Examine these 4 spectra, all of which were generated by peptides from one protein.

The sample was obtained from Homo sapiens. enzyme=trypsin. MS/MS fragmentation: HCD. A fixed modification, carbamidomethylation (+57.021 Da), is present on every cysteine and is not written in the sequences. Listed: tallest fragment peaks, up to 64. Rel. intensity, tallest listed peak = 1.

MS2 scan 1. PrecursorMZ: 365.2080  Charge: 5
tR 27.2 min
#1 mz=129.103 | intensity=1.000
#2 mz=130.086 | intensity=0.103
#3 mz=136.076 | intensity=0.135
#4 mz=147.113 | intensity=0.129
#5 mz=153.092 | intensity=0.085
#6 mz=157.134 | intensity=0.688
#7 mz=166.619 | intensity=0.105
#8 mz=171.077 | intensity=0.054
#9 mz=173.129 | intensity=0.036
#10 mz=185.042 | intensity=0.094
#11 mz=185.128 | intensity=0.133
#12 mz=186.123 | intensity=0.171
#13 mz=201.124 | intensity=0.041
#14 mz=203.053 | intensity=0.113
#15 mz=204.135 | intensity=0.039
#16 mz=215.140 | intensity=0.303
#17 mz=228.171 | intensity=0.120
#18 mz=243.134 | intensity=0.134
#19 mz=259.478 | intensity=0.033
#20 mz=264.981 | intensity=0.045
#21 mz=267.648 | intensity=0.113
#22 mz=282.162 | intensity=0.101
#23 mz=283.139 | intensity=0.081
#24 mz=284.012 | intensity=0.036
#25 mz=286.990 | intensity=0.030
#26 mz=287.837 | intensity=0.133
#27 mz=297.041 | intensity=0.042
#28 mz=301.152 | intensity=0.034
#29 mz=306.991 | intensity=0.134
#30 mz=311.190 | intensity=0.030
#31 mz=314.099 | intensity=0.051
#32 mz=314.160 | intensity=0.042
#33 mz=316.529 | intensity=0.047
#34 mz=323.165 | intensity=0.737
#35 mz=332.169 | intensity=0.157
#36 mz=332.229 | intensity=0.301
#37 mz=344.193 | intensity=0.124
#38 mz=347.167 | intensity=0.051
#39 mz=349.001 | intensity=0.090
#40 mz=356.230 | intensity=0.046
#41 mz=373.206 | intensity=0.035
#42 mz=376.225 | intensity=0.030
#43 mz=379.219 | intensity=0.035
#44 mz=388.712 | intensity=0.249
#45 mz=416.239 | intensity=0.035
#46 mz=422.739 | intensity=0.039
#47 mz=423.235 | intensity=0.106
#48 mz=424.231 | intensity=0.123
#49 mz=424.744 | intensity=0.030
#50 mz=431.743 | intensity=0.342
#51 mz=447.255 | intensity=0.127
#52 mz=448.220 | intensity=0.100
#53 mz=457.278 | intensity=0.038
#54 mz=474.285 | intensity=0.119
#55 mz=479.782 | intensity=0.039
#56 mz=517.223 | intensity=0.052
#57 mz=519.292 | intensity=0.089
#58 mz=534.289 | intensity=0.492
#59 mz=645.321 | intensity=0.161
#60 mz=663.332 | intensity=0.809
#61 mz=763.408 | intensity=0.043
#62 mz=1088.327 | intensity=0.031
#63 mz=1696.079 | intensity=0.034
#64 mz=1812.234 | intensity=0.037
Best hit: VKQYKQSLAIESDGKK
Estimated probability: 99%
Fragment assignments:
#1 mz=129.103 | intensity=1.000 | id=y1-18
#2 mz=130.086 | intensity=0.103 | id=y1-17
#3 mz=136.076 | intensity=0.135 | id=imm Y
#4 mz=147.113 | intensity=0.129 | id=y1
#5 mz=153.092 | intensity=0.085 | id=n/a
#6 mz=157.134 | intensity=0.688 | id=LA-28 internal
#7 mz=166.619 | intensity=0.105 | id=y3(2+)
#8 mz=171.077 | intensity=0.054 | id=n/a
#9 mz=173.129 | intensity=0.036 | id=SL-28 internal
#10 mz=185.042 | intensity=0.094 | id=n/a
#11 mz=185.128 | intensity=0.133 | id=LA internal
#12 mz=186.123 | intensity=0.171 | id=GK internal
#13 mz=201.124 | intensity=0.041 | id=SL internal
#14 mz=203.053 | intensity=0.113 | id=n/a
#15 mz=204.135 | intensity=0.039 | id=n/a
#16 mz=215.140 | intensity=0.303 | id=IE-28 internal
#17 mz=228.171 | intensity=0.120 | id=b2
#18 mz=243.134 | intensity=0.134 | id=IE internal
#19 mz=259.478 | intensity=0.033 | id=y7(3+)
#20 mz=264.981 | intensity=0.045 | id=n/a
#21 mz=267.648 | intensity=0.113 | id=y5(2+)
#22 mz=282.162 | intensity=0.101 | id=n/a
#23 mz=283.139 | intensity=0.081 | id=n/a
#24 mz=284.012 | intensity=0.036 | id=n/a
#25 mz=286.990 | intensity=0.030 | id=n/a
#26 mz=287.837 | intensity=0.133 | id=n/a
#27 mz=297.041 | intensity=0.042 | id=n/a
#28 mz=301.152 | intensity=0.034 | id=DGK internal
#29 mz=306.991 | intensity=0.134 | id=n/a
#30 mz=311.190 | intensity=0.030 | id=n/a
#31 mz=314.099 | intensity=0.051 | id=n/a
#32 mz=314.160 | intensity=0.042 | id=n/a
#33 mz=316.529 | intensity=0.047 | id=n/a
#34 mz=323.165 | intensity=0.737 | id=y6-18(2+)
#35 mz=332.169 | intensity=0.157 | id=y6(2+)
#36 mz=332.229 | intensity=0.301 | id=y3
#37 mz=344.193 | intensity=0.124 | id=KQS internal
#38 mz=347.167 | intensity=0.051 | id=n/a
#39 mz=349.001 | intensity=0.090 | id=n/a
#40 mz=356.230 | intensity=0.046 | id=b3
#41 mz=373.206 | intensity=0.035 | id=n/a
#42 mz=376.225 | intensity=0.030 | id=n/a
#43 mz=379.219 | intensity=0.035 | id=b6-18(2+)
#44 mz=388.712 | intensity=0.249 | id=y7(2+)
#45 mz=416.239 | intensity=0.035 | id=n/a
#46 mz=422.739 | intensity=0.039 | id=b7-18(2+)
#47 mz=423.235 | intensity=0.106 | id=b7-17(2+)
#48 mz=424.231 | intensity=0.123 | id=y8(2+)
#49 mz=424.744 | intensity=0.030 | id=n/a
#50 mz=431.743 | intensity=0.342 | id=b7(2+)
#51 mz=447.255 | intensity=0.127 | id=y4
#52 mz=448.220 | intensity=0.100 | id=n/a
#53 mz=457.278 | intensity=0.038 | id=KQSL internal
#54 mz=474.285 | intensity=0.119 | id=n/a
#55 mz=479.782 | intensity=0.039 | id=n/a
#56 mz=517.223 | intensity=0.052 | id=n/a
#57 mz=519.292 | intensity=0.089 | id=b4
#58 mz=534.289 | intensity=0.492 | id=y5
#59 mz=645.321 | intensity=0.161 | id=y6-18
#60 mz=663.332 | intensity=0.809 | id=y6
#61 mz=763.408 | intensity=0.043 | id=n/a
#62 mz=1088.327 | intensity=0.031 | id=n/a
#63 mz=1696.079 | intensity=0.034 | id=n/a
#64 mz=1812.234 | intensity=0.037 | id=n/a

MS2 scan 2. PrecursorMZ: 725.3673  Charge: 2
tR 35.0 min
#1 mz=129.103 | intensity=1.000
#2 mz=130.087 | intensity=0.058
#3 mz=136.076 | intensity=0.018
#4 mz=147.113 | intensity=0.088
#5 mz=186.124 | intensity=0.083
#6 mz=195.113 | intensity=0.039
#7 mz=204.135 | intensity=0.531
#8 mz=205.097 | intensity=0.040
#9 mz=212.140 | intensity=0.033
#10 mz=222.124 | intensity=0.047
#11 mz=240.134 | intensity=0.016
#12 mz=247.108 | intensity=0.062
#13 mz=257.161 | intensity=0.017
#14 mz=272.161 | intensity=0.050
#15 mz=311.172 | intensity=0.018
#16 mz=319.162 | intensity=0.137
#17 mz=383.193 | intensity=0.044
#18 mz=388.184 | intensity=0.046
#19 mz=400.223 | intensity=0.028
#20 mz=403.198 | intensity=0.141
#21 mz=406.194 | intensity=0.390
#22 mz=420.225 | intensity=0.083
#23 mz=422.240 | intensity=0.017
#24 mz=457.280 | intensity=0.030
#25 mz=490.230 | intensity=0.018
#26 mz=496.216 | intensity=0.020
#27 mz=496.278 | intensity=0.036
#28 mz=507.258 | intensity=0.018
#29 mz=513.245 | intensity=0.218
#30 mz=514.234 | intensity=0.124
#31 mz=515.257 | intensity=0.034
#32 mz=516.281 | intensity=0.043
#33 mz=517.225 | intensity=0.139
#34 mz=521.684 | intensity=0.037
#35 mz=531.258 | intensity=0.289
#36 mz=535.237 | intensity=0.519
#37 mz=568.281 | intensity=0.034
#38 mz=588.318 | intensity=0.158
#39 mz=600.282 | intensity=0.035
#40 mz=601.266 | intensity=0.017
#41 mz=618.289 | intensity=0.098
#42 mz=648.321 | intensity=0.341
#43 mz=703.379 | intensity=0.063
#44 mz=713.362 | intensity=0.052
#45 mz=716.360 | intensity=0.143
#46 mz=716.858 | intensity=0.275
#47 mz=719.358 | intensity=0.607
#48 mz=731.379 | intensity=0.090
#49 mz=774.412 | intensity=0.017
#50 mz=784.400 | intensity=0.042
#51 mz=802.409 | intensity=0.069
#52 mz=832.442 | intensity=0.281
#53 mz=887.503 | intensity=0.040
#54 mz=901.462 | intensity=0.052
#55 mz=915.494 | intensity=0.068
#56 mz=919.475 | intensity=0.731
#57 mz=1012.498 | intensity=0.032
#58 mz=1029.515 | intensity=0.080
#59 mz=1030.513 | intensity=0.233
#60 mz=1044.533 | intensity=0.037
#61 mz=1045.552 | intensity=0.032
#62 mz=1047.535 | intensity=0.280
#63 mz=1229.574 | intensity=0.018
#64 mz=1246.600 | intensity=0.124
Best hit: [Gln->pyro-Glu]-QYKQSLAIESDGK
Estimated probability: 99%
Fragment assignments:
#1 mz=129.103 | intensity=1.000 | id=y1-18
#2 mz=130.087 | intensity=0.058 | id=y1-17
#3 mz=136.076 | intensity=0.018 | id=imm Y
#4 mz=147.113 | intensity=0.088 | id=y1
#5 mz=186.124 | intensity=0.083 | id=y2-18
#6 mz=195.113 | intensity=0.039 | id=n/a
#7 mz=204.135 | intensity=0.531 | id=y2
#8 mz=205.097 | intensity=0.040 | id=n/a
#9 mz=212.140 | intensity=0.033 | id=n/a
#10 mz=222.124 | intensity=0.047 | id=n/a
#11 mz=240.134 | intensity=0.016 | id=n/a
#12 mz=247.108 | intensity=0.062 | id=a2
#13 mz=257.161 | intensity=0.017 | id=KQ internal
#14 mz=272.161 | intensity=0.050 | id=SLA internal
#15 mz=311.172 | intensity=0.018 | id=n/a
#16 mz=319.162 | intensity=0.137 | id=y3
#17 mz=383.193 | intensity=0.044 | id=n/a
#18 mz=388.184 | intensity=0.046 | id=y4-18
#19 mz=400.223 | intensity=0.028 | id=n/a
#20 mz=403.198 | intensity=0.141 | id=b3
#21 mz=406.194 | intensity=0.390 | id=y4
#22 mz=420.225 | intensity=0.083 | id=YKQ internal
#23 mz=422.240 | intensity=0.017 | id=n/a
#24 mz=457.280 | intensity=0.030 | id=KQSL internal
#25 mz=490.230 | intensity=0.018 | id=n/a
#26 mz=496.216 | intensity=0.020 | id=n/a
#27 mz=496.278 | intensity=0.036 | id=n/a
#28 mz=507.258 | intensity=0.018 | id=YKQS internal
#29 mz=513.245 | intensity=0.218 | id=b4-18
#30 mz=514.234 | intensity=0.124 | id=b4-17
#31 mz=515.257 | intensity=0.034 | id=n/a
#32 mz=516.281 | intensity=0.043 | id=n/a
#33 mz=517.225 | intensity=0.139 | id=y5-18
#34 mz=521.684 | intensity=0.037 | id=n/a
#35 mz=531.258 | intensity=0.289 | id=b4
#36 mz=535.237 | intensity=0.519 | id=y5
#37 mz=568.281 | intensity=0.034 | id=n/a
#38 mz=588.318 | intensity=0.158 | id=y11(2+)
#39 mz=600.282 | intensity=0.035 | id=b5-18
#40 mz=601.266 | intensity=0.017 | id=b5-17
#41 mz=618.289 | intensity=0.098 | id=b5
#42 mz=648.321 | intensity=0.341 | id=y6
#43 mz=703.379 | intensity=0.063 | id=a6
#44 mz=713.362 | intensity=0.052 | id=b6-18
#45 mz=716.360 | intensity=0.143 | id=p-18(2+)
#46 mz=716.858 | intensity=0.275 | id=p-17(2+)
#47 mz=719.358 | intensity=0.607 | id=y7
#48 mz=731.379 | intensity=0.090 | id=b6
#49 mz=774.412 | intensity=0.017 | id=a7
#50 mz=784.400 | intensity=0.042 | id=b7-18
#51 mz=802.409 | intensity=0.069 | id=b7
#52 mz=832.442 | intensity=0.281 | id=y8
#53 mz=887.503 | intensity=0.040 | id=a8
#54 mz=901.462 | intensity=0.052 | id=y9-18
#55 mz=915.494 | intensity=0.068 | id=b8
#56 mz=919.475 | intensity=0.731 | id=y9
#57 mz=1012.498 | intensity=0.032 | id=n/a
#58 mz=1029.515 | intensity=0.080 | id=y10-18
#59 mz=1030.513 | intensity=0.233 | id=y10-17
#60 mz=1044.533 | intensity=0.037 | id=b9
#61 mz=1045.552 | intensity=0.032 | id=n/a
#62 mz=1047.535 | intensity=0.280 | id=y10
#63 mz=1229.574 | intensity=0.018 | id=b11-17
#64 mz=1246.600 | intensity=0.124 | id=b11

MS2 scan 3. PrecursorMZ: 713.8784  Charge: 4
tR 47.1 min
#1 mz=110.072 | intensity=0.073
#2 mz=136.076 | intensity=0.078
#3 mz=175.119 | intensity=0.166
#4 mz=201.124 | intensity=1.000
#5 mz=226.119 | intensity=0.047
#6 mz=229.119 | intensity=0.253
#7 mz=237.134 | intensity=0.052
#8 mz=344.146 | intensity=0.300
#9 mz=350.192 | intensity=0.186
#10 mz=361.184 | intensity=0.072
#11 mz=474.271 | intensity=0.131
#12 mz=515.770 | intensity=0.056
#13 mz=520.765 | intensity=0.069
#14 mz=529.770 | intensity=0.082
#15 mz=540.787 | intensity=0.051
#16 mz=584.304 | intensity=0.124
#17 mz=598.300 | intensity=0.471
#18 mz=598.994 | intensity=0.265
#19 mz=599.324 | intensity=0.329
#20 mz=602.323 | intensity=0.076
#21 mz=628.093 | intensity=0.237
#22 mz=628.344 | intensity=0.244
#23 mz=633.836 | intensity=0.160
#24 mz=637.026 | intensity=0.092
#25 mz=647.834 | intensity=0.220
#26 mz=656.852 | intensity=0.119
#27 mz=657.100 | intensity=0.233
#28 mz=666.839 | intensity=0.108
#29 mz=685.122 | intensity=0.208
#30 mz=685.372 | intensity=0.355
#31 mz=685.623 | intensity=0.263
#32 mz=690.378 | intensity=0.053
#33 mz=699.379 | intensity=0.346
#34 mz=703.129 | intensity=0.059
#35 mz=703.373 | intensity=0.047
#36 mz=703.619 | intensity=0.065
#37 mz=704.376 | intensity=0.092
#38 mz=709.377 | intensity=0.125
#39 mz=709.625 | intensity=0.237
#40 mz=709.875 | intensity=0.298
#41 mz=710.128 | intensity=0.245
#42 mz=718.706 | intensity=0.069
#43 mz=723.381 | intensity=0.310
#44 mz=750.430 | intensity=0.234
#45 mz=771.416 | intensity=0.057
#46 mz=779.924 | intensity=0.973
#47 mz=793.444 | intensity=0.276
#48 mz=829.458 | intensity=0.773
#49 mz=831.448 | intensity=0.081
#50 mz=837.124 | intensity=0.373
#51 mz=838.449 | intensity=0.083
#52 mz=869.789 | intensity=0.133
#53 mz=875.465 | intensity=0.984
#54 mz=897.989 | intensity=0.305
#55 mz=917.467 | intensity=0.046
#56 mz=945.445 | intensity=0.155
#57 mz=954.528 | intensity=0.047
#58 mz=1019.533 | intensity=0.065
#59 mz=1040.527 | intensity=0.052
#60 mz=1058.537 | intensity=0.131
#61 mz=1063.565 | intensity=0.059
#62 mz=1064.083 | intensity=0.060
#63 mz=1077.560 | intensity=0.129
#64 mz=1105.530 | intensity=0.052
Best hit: DLDMEGRKIHVILARSTSMPQLGER
Estimated probability: 99%
Fragment assignments:
#1 mz=110.072 | intensity=0.073 | id=imm H
#2 mz=136.076 | intensity=0.078 | id=n/a
#3 mz=175.119 | intensity=0.166 | id=y1
#4 mz=201.124 | intensity=1.000 | id=a2
#5 mz=226.119 | intensity=0.047 | id=PQ internal
#6 mz=229.119 | intensity=0.253 | id=b2
#7 mz=237.134 | intensity=0.052 | id=HV internal
#8 mz=344.146 | intensity=0.300 | id=b3
#9 mz=350.192 | intensity=0.186 | id=y6(2+)
#10 mz=361.184 | intensity=0.072 | id=y3
#11 mz=474.271 | intensity=0.131 | id=y4
#12 mz=515.770 | intensity=0.056 | id=n/a
#13 mz=520.765 | intensity=0.069 | id=b9-18(2+)
#14 mz=529.770 | intensity=0.082 | id=b9(2+)
#15 mz=540.787 | intensity=0.051 | id=n/a
#16 mz=584.304 | intensity=0.124 | id=n/a
#17 mz=598.300 | intensity=0.471 | id=b10(2+)
#18 mz=598.994 | intensity=0.265 | id=y16(3+)
#19 mz=599.324 | intensity=0.329 | id=y16(3+) 13C
#20 mz=602.323 | intensity=0.076 | id=y5
#21 mz=628.093 | intensity=0.237 | id=y22(4+)
#22 mz=628.344 | intensity=0.244 | id=y22(4+) 13C
#23 mz=633.836 | intensity=0.160 | id=n/a
#24 mz=637.026 | intensity=0.092 | id=n/a
#25 mz=647.834 | intensity=0.220 | id=b11(2+)
#26 mz=656.852 | intensity=0.119 | id=y23(4+)
#27 mz=657.100 | intensity=0.233 | id=y23(4+) 13C
#28 mz=666.839 | intensity=0.108 | id=y12(2+)
#29 mz=685.122 | intensity=0.208 | id=y24(4+)
#30 mz=685.372 | intensity=0.355 | id=y24(4+) 13C
#31 mz=685.623 | intensity=0.263 | id=y24(4+) 13C2
#32 mz=690.378 | intensity=0.053 | id=n/a
#33 mz=699.379 | intensity=0.346 | id=y6
#34 mz=703.129 | intensity=0.059 | id=n/a
#35 mz=703.373 | intensity=0.047 | id=n/a
#36 mz=703.619 | intensity=0.065 | id=n/a
#37 mz=704.376 | intensity=0.092 | id=b12(2+)
#38 mz=709.377 | intensity=0.125 | id=p-18(4+)
#39 mz=709.625 | intensity=0.237 | id=p-17(4+)
#40 mz=709.875 | intensity=0.298 | id=p-17(4+) 13C
#41 mz=710.128 | intensity=0.245 | id=p-17(4+) 13C2
#42 mz=718.706 | intensity=0.069 | id=b19(3+)
#43 mz=723.381 | intensity=0.310 | id=y13(2+)
#44 mz=750.430 | intensity=0.234 | id=y20(3+)
#45 mz=771.416 | intensity=0.057 | id=y14-17(2+)
#46 mz=779.924 | intensity=0.973 | id=y14(2+)
#47 mz=793.444 | intensity=0.276 | id=y21(3+)
#48 mz=829.458 | intensity=0.773 | id=y15(2+)
#49 mz=831.448 | intensity=0.081 | id=b22(3+)
#50 mz=837.124 | intensity=0.373 | id=y22(3+)
#51 mz=838.449 | intensity=0.083 | id=n/a
#52 mz=869.789 | intensity=0.133 | id=n/a
#53 mz=875.465 | intensity=0.984 | id=y23(3+)
#54 mz=897.989 | intensity=0.305 | id=y16(2+)
#55 mz=917.467 | intensity=0.046 | id=n/a
#56 mz=945.445 | intensity=0.155 | id=b8
#57 mz=954.528 | intensity=0.047 | id=y17(2+)
#58 mz=1019.533 | intensity=0.065 | id=n/a
#59 mz=1040.527 | intensity=0.052 | id=b9-18
#60 mz=1058.537 | intensity=0.131 | id=b9
#61 mz=1063.565 | intensity=0.059 | id=n/a
#62 mz=1064.083 | intensity=0.060 | id=n/a
#63 mz=1077.560 | intensity=0.129 | id=b19(2+)
#64 mz=1105.530 | intensity=0.052 | id=y10

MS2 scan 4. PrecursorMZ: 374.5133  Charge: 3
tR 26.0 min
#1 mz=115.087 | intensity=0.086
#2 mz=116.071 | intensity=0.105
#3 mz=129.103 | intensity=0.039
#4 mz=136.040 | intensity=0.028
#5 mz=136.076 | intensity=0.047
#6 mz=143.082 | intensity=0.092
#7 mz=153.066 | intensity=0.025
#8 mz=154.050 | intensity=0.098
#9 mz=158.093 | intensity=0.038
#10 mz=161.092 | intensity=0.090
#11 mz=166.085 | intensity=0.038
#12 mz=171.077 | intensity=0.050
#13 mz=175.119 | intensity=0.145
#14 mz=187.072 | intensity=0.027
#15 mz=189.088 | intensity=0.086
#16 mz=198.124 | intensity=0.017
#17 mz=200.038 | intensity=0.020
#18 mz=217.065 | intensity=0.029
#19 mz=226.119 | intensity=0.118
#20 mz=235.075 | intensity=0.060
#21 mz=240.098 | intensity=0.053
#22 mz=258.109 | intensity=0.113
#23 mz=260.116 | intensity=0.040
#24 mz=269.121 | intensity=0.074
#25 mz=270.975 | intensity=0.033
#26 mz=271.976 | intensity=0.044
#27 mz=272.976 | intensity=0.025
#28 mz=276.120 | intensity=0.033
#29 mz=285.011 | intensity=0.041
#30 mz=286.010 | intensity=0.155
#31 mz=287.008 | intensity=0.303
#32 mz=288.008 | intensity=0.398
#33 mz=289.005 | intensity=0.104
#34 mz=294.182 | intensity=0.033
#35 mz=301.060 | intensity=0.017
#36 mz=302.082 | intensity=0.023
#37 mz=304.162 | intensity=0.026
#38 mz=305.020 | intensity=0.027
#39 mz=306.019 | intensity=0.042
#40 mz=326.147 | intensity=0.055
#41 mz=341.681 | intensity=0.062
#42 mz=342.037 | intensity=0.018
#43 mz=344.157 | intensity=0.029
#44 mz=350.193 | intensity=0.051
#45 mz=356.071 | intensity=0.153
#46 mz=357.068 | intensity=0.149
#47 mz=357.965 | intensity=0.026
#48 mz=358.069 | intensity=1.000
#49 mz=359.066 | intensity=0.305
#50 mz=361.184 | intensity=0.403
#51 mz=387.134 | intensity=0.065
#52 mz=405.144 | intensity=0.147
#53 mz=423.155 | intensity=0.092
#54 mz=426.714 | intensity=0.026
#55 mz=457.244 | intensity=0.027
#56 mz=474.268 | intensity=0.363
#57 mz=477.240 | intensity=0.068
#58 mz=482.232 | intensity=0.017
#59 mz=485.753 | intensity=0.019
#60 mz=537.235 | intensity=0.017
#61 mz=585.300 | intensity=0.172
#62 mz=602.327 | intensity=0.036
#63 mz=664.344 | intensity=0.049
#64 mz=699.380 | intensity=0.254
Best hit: STSM[Oxidation]PQLGER
Estimated probability: 99%
Fragment assignments:
#1 mz=115.087 | intensity=0.086 | id=n/a
#2 mz=116.071 | intensity=0.105 | id=n/a
#3 mz=129.103 | intensity=0.039 | id=n/a
#4 mz=136.040 | intensity=0.028 | id=n/a
#5 mz=136.076 | intensity=0.047 | id=n/a
#6 mz=143.082 | intensity=0.092 | id=n/a
#7 mz=153.066 | intensity=0.025 | id=n/a
#8 mz=154.050 | intensity=0.098 | id=n/a
#9 mz=158.093 | intensity=0.038 | id=y1-17
#10 mz=161.092 | intensity=0.090 | id=a2
#11 mz=166.085 | intensity=0.038 | id=n/a
#12 mz=171.077 | intensity=0.050 | id=b2-18
#13 mz=175.119 | intensity=0.145 | id=y1
#14 mz=187.072 | intensity=0.027 | id=n/a
#15 mz=189.088 | intensity=0.086 | id=b2
#16 mz=198.124 | intensity=0.017 | id=n/a
#17 mz=200.038 | intensity=0.020 | id=n/a
#18 mz=217.065 | intensity=0.029 | id=n/a
#19 mz=226.119 | intensity=0.118 | id=n/a
#20 mz=235.075 | intensity=0.060 | id=n/a
#21 mz=240.098 | intensity=0.053 | id=n/a
#22 mz=258.109 | intensity=0.113 | id=b3-18
#23 mz=260.116 | intensity=0.040 | id=n/a
#24 mz=269.121 | intensity=0.074 | id=n/a
#25 mz=270.975 | intensity=0.033 | id=n/a
#26 mz=271.976 | intensity=0.044 | id=n/a
#27 mz=272.976 | intensity=0.025 | id=n/a
#28 mz=276.120 | intensity=0.033 | id=b3
#29 mz=285.011 | intensity=0.041 | id=n/a
#30 mz=286.010 | intensity=0.155 | id=n/a
#31 mz=287.008 | intensity=0.303 | id=n/a
#32 mz=288.008 | intensity=0.398 | id=n/a
#33 mz=289.005 | intensity=0.104 | id=n/a
#34 mz=294.182 | intensity=0.033 | id=n/a
#35 mz=301.060 | intensity=0.017 | id=n/a
#36 mz=302.082 | intensity=0.023 | id=n/a
#37 mz=304.162 | intensity=0.026 | id=y2
#38 mz=305.020 | intensity=0.027 | id=n/a
#39 mz=306.019 | intensity=0.042 | id=n/a
#40 mz=326.147 | intensity=0.055 | id=n/a
#41 mz=341.681 | intensity=0.062 | id=y6-17(2+)
#42 mz=342.037 | intensity=0.018 | id=n/a
#43 mz=344.157 | intensity=0.029 | id=y3-17
#44 mz=350.193 | intensity=0.051 | id=y6(2+)
#45 mz=356.071 | intensity=0.153 | id=n/a
#46 mz=357.068 | intensity=0.149 | id=n/a
#47 mz=357.965 | intensity=0.026 | id=n/a
#48 mz=358.069 | intensity=1.000 | id=n/a
#49 mz=359.066 | intensity=0.305 | id=n/a
#50 mz=361.184 | intensity=0.403 | id=y3
#51 mz=387.134 | intensity=0.065 | id=n/a
#52 mz=405.144 | intensity=0.147 | id=b4-18
#53 mz=423.155 | intensity=0.092 | id=b4
#54 mz=426.714 | intensity=0.026 | id=n/a
#55 mz=457.244 | intensity=0.027 | id=y4-17
#56 mz=474.268 | intensity=0.363 | id=y4
#57 mz=477.240 | intensity=0.068 | id=n/a
#58 mz=482.232 | intensity=0.017 | id=n/a
#59 mz=485.753 | intensity=0.019 | id=n/a
#60 mz=537.235 | intensity=0.017 | id=n/a
#61 mz=585.300 | intensity=0.172 | id=y5-17
#62 mz=602.327 | intensity=0.036 | id=y5
#63 mz=664.344 | intensity=0.049 | id=n/a
#64 mz=699.380 | intensity=0.254 | id=y6

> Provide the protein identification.
Phosphatidylcholine transfer protein (PCTP, Q9UKL6).

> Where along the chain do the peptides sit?
DLDMEGRKIHVILARSTSMPQLGER (122-146), STSMPQLGER (137-146), VKQYKQSLAIESDGKK (152-167), QYKQSLAIESDGK (154-166).

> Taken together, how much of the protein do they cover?
Covered residues: 41/214 (19%).